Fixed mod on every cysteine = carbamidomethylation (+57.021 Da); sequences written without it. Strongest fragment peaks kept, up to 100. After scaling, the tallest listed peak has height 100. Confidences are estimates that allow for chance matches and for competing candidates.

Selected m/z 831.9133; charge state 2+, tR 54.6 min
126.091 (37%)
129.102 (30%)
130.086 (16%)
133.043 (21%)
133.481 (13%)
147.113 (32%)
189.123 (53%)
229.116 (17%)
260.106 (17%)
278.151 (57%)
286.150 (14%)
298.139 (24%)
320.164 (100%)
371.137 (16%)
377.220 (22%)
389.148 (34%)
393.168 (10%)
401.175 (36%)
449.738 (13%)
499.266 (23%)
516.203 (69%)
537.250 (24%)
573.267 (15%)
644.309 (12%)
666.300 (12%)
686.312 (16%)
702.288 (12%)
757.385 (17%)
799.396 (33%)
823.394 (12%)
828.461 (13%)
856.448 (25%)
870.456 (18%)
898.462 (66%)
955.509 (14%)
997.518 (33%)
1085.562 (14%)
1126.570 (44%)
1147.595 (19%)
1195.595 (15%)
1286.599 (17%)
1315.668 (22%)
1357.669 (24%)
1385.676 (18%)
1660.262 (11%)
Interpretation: REDDK(+42.01)LVVECVMK
Est. probability: 99%
Mods: acetylation on K5; Elemental formula: C69H119N19O24S2; Calculated monoisotopic mass: 1661.8117 Da; Precursor error: +0.2 ppm; Explained intensity: 65%; From protein: Fatty acid-binding protein, adipocyte (FABP4, P15090); Protein positions: 109-121
Annotation: [(126.09, "immonium K(ac)-NH3"), (129.10, "y1-H2O"), (130.09, "y1-NH3"), (133.04, "immonium C(cam)"), (147.11, "y1"), (229.12, "int. VE"), (260.11, "int. CV"), (278.15, "y2"), (286.15, "b2"), (371.14, "int. VEC-H2O"), (377.22, "y3"), (389.15, "int. VEC"), (401.18, "b3"), (449.74, "b7++"), (499.27, "b8++"), (516.20, "b4"), (537.25, "y4"), (666.30, "y5"), (686.31, "b5"), (799.40, "b6"), (823.39, "precursor-NH3++"), (898.46, "b7"), (997.52, "b8"), (1126.57, "b9"), (1286.60, "b10"), (1357.67, "a11"), (1385.68, "b11")]

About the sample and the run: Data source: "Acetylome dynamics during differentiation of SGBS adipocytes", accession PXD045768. Source species: Homo sapiens. Experimental condition: strain: SGBS; material: differentiating adipocytes (cells); treatment: adipogenic differentiation; extract: acetyl-lysine immunoaffinity enriched peptides. enzyme=trypsin. MS/MS acquired on Q Exactive HF.